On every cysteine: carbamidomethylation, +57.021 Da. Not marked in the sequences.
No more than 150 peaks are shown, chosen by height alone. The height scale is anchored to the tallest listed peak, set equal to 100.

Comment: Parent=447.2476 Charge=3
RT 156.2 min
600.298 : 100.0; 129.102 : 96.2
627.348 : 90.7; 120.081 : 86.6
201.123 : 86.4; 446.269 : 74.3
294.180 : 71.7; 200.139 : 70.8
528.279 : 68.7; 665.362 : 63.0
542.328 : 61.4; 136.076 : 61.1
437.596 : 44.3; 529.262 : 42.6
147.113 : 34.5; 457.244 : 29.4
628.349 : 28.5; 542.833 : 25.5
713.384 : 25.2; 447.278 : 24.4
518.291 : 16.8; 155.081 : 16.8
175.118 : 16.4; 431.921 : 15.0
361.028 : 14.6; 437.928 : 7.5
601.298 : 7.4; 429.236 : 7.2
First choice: KAVDDAIVAYFK (prob. 0.99)
Modified residues: none
Chemical formula: C63H98N14O18
Monoisotopic mass: 1338.7184 Da
Error: +2.0 ppm
Share of listed intensity explained: 63%
Backbone bonds with an ion: 8 of 11
From protein: Glutamate / aspartate ABC transporter-periplasmic binding protein (gltI, Q88NY2)
Protein positions: 247-258
Neutral mass: 1338.721 Da
Order taken from the database: K1-A2, V3-D5
Explained peaks: Imm-F (120.081) | y1-H2O (129.102) | Imm-Y (136.076) | y1 (147.113) | b2 (200.139) | y2 (294.180) | y3 (457.244) | y4 (528.279) | b5 (529.262) | b6 (600.298) | b6 13C (601.298) | y5 (627.348) | y5 13C (628.349) | b7 (713.384)

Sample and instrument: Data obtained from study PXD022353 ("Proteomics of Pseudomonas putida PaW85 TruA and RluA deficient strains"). Source organism: Pseudomonas putida KT2440. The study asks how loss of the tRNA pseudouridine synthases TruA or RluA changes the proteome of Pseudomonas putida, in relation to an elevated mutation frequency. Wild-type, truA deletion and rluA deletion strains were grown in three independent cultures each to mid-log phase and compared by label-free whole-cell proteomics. The sample: strain: PaW85 (KT2440 isogenic); material: whole cells; genotype: truA deletion; medium: M9 glucose + casamino acids; time: mid-log phase. Digestion protease: trypsin. Mass spectrometer used: LTQ Orbitrap XL.